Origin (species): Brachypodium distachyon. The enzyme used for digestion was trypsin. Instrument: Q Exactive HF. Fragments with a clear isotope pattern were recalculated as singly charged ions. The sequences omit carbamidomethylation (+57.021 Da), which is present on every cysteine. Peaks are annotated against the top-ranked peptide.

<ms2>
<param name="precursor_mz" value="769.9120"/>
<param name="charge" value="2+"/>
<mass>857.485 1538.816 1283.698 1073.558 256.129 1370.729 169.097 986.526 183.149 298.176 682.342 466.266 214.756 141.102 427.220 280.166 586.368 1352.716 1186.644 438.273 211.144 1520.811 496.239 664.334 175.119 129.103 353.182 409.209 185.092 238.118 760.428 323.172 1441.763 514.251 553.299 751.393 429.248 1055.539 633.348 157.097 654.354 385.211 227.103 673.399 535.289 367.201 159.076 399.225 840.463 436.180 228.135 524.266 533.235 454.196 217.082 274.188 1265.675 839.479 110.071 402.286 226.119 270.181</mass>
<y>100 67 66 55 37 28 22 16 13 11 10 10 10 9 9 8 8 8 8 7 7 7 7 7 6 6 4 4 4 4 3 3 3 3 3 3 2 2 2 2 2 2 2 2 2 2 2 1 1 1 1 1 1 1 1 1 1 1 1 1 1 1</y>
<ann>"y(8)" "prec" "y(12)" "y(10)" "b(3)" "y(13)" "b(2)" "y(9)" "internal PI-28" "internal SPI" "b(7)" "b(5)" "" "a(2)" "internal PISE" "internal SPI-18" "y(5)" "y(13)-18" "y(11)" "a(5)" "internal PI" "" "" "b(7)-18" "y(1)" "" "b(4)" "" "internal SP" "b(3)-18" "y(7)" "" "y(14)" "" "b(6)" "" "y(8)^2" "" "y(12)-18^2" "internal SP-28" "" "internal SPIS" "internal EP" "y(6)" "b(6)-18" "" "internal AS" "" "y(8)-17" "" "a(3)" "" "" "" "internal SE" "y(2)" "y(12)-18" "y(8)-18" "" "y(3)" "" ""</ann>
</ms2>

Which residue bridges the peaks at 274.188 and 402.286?
Peak-to-peak difference 128.098; matches lysine (K), residue mass 128.095.

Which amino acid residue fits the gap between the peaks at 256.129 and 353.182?
A gap of 97.053 fits proline (P), residue mass 97.053.

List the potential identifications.
PASPISEPSSPSKVR (high)

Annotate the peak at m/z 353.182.
The ion at m/z 353.182 is b(4), corresponding to the first 4 residues (PASP), charge 1+.

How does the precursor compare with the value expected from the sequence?
The mass error is -0.4 ppm, as the calculated m/z is 769.9123.

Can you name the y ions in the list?
y1, y2, y3, y5, y6, y7, y8, y9, y10, y11, y12, y13 and y14.